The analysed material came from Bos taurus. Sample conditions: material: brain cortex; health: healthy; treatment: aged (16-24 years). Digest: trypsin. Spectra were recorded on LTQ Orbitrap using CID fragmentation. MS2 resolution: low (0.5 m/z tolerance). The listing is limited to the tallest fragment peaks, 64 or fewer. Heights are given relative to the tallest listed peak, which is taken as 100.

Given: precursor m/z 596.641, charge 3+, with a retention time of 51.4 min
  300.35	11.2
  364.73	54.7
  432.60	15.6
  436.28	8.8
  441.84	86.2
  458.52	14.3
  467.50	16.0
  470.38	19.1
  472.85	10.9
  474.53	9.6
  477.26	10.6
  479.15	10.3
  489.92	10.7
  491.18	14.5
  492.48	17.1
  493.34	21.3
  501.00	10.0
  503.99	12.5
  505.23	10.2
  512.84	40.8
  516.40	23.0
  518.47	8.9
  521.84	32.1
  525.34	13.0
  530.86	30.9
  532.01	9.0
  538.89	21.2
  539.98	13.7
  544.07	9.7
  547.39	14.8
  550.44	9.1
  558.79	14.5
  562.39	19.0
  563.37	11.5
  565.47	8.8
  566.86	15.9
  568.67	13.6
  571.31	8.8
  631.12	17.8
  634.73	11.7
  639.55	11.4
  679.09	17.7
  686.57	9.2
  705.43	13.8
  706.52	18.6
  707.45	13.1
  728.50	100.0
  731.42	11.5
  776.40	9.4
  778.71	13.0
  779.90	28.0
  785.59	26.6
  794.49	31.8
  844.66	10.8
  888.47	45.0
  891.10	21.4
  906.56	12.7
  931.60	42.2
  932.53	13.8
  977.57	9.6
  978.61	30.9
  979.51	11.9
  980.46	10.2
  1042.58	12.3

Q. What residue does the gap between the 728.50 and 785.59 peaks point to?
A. A gap of 57.09 fits glycine (G), residue mass 57.02.

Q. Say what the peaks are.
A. 477.26 y5 | 728.50 y8 +PGP | 364.73 y8++ | 785.59 y9 +G | 441.84 y10++ +P | 470.38 y11++ +G | 639.55 y15++ | 794.49 y18++ +GPR | 705.43 b7 | 906.56 b10 +GSG | 530.86 b12++ +PG | 521.84 b12-H2O++ | 493.34 b5-H2O or b11-H2O++

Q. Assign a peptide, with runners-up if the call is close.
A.
  EAGPRPPGSGPGPGPTTGAK, confident

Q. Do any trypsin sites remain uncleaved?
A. No site was missed.

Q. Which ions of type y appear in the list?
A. y5, y8, y9, y10, y11, y15 and y18.

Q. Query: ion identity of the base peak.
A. You are looking at y8 at m/z 728.50, which corresponds to the last 8 residues (PGPTTGAK), charge 1+.